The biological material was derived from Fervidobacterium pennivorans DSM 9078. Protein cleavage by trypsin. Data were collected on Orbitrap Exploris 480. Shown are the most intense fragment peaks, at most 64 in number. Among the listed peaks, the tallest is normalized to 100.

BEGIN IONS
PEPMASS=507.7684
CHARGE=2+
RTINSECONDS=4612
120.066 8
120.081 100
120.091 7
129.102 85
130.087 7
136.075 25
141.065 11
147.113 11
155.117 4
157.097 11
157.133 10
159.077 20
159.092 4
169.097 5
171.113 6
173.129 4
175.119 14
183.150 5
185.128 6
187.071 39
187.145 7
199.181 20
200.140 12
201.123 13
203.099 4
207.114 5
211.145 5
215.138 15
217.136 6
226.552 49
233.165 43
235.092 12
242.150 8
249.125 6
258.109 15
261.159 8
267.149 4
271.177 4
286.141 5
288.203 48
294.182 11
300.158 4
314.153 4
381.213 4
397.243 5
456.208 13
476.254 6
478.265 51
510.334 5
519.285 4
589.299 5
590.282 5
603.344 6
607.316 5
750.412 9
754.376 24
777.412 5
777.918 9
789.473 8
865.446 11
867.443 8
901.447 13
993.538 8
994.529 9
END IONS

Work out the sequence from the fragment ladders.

Precursor neutral mass is 1013.522 Da (m/z 507.7684, charge state 2+).

y ions read from the C-terminal end; the starting point is water plus a proton (19.018):
y1 147.113: +128.095 = K
y2 294.182: +147.069 = F
y3 381.213: +87.031 = S
y4 478.265: +97.052 = P
y6 754.376: +276.111 = possibly E + F (order not shown)
y7 901.447: +147.071 = F
Final y -> MH+: 113.08 = L/I

The steps fix LF[276.111]PSFK, where a mass stands for residues that they leave open. L stands for leucine or isoleucine, which have the same mass.

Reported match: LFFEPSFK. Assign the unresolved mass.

Gap 276.111 -> FE (276.111)
Peptide mass: 1013.522 Da (calculated).

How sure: near certain, 99%
Fragment annotation: imm. F at 120.081, y(1)-H2O at 129.102, y(1)-NH3 at 130.087, y(1) at 147.113, a(2) at 233.165, b(2) at 261.159, y(2) at 294.182, y(3) at 381.213, y(4) at 478.265, y(5)-H2O at 589.299, y(5)-NH3 at 590.282, y(6) at 754.376, y(7) at 901.447